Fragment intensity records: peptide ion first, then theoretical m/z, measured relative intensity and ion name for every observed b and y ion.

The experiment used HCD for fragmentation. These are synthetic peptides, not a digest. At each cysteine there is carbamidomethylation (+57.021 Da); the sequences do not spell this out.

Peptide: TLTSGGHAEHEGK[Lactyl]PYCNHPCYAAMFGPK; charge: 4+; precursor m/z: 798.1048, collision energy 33
147.113 216 y1
215.139 999 b2
244.166 484 y2
301.187 480 y3
316.187 129 b3
448.255 308 y4
579.296 136 y5
650.333 96 y6
689.323 51 b13^2
721.370 165 y7
854.400 90 b9
884.433 174 y8
929.734 166 y24^3
1377.639 77 b13

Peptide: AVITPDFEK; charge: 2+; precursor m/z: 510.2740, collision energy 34
147.113 108 y1
171.113 424 b2
276.155 69 y2
284.197 59 b3
318.155 86 y5^2
368.679 18 y6^2
385.245 36 b4
423.224 236 y3
425.221 81 y7^2
538.251 87 y4
635.304 999 y5
736.351 432 y6
849.435 541 y7
948.504 11 y8

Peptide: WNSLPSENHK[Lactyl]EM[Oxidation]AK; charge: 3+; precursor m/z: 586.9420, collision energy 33
147.113 130 y1
218.150 72 y2
301.130 104 b2
365.185 51 y3
388.162 60 b3
416.205 43 y6^2
473.227 48 y7^2
494.228 65 y4
537.748 33 y8^2
581.264 141 y9^2
598.298 315 b5
629.790 999 y10^2
686.332 95 y11^2
694.344 113 y5
729.848 73 y12^2
771.338 7 b12^2
786.870 41 y13^2
806.857 8 b13^2
831.403 65 y6
945.446 81 y7
1074.488 39 y8
1161.521 91 y9
1258.573 299 y10